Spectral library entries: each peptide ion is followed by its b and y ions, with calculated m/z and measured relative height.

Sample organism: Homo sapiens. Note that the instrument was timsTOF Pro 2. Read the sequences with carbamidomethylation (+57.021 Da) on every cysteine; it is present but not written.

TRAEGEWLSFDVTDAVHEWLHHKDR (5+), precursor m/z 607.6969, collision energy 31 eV
415.6932 78 "b7++"
418.2408 47 "y3"
458.2358 60 "b4"
515.2573 81 "b5"
555.2997 57 "y4"
560.7859 48 "y8++"
629.3154 73 "y9++"
644.2998 42 "b6"
692.3587 26 "y5"
771.8817 59 "y12++"
805.4427 35 "y6"
822.4055 43 "y13++"
830.3792 20 "b7"
871.9397 43 "y14++"
929.4532 100 "y15++"
943.4632 40 "b8"
991.5220 35 "y7"
1002.9874 76 "y16++"
1046.5034 15 "y17++"
1177.5636 30 "b10"
1257.6235 29 "y9"

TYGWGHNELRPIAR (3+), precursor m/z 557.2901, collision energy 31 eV
322.1397 33 "b3"
363.2427 26 "y6++"
553.3149 35 "y9++"
581.8256 43 "y10++"
656.3151 26 "b11++"
674.8653 46 "y11++"
703.3760 100 "y12++"
725.4781 16 "y6"

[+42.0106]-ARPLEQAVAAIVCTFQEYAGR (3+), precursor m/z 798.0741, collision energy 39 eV
454.2534 61 "b8++"
489.7720 60 "b9++"
581.8326 54 "b11++"
615.7822 100 "y10++"
808.4312 51 "b7"
870.4105 31 "y7"
907.4996 32 "b8"
971.4581 42 "y8"
1049.5739 41 "b10"
1131.4888 36 "y9"
1162.6578 34 "b11"
1230.5571 16 "y10"
1343.6412 5 "y11"

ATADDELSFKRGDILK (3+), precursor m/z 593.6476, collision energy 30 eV
359.1561 16 "b4"
373.2809 28 "y3"
474.1831 13 "b5"
532.3166 21 "y9++"
588.8586 38 "y10++"
653.3799 16 "y11++"
703.8309 27 "b13++"
710.8934 24 "y12++"
716.3098 23 "b7"
768.4069 36 "y13++"
803.9254 100 "y14++"
854.4492 22 "y15++"
950.4102 17 "b9"
1063.6259 32 "y9"

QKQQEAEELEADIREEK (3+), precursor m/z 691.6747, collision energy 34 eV
276.1554 68 "y2"
385.2194 50 "b3"
430.7273 57 "y7++"
486.2251 100 "b8++"
495.2485 75 "y8++"
551.7906 60 "y9++"
561.2991 52 "y4"
616.3119 49 "y10++"
674.3832 47 "y5"
716.3517 72 "y12++"
780.8730 69 "y13++"
789.4101 39 "y6"
842.4003 30 "b7"
844.9023 68 "y14++"
860.4472 49 "y7"
899.4343 64 "b15++"
908.9316 21 "y15++"
971.4429 44 "b8"
989.4898 43 "y8"
1102.5739 41 "y9"
1231.6165 40 "y10"

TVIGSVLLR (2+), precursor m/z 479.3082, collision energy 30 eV
371.2289 16 "b4"
401.2871 37 "y3"
500.3555 19 "y4"
587.3875 49 "y5"
644.4090 60 "y6"
757.4930 100 "y7"
856.5615 31 "y8"